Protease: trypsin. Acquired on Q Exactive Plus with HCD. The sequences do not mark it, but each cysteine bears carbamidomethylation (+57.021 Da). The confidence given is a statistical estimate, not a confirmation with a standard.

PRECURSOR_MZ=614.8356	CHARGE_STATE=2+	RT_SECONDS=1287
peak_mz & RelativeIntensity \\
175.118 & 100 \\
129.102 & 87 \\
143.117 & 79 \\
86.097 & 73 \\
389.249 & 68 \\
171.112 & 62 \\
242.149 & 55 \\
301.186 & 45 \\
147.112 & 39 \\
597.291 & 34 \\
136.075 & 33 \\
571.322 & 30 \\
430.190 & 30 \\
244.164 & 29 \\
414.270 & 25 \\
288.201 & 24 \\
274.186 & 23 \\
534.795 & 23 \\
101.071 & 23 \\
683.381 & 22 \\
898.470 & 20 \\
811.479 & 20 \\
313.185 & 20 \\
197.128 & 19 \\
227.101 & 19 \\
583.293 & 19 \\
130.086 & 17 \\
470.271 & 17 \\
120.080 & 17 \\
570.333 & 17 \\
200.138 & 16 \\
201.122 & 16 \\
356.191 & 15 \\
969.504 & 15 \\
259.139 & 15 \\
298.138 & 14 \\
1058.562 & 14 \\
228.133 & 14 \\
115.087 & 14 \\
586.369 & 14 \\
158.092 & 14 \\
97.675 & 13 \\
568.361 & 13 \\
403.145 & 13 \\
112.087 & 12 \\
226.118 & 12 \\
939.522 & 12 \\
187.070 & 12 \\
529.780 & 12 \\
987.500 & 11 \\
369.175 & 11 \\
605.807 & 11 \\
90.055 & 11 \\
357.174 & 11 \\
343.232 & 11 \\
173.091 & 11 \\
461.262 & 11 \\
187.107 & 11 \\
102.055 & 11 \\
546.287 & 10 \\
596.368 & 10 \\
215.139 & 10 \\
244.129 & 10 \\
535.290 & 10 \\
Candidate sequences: {"GLAAVRDKQEAA": 0.99}
Precursor mass error: -0.4 ppm
Bonds covered: 9 of 11
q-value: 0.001
Observed mass: 1227.657 Da
Residues whose order the peaks leave open: G1-L2, V5-R6
Fragment assignments: a2 at 143.117, imm. L/I at 86.097, b2 at 171.112, b3 at 242.149, b10^2 at 534.795, imm. Q at 101.071, b7 at 683.381, y8-H2O at 898.470, b8 at 811.479, b4 at 313.185, b9^2 at 470.271, y9-H2O at 969.504, y10 at 1058.562, b6 at 568.361, imm. R-NH3 at 112.087, b9 at 939.522, y10^2 at 529.780, y1 at 90.055, b9-H2O^2 at 461.262, imm. E at 102.055, y5 at 546.287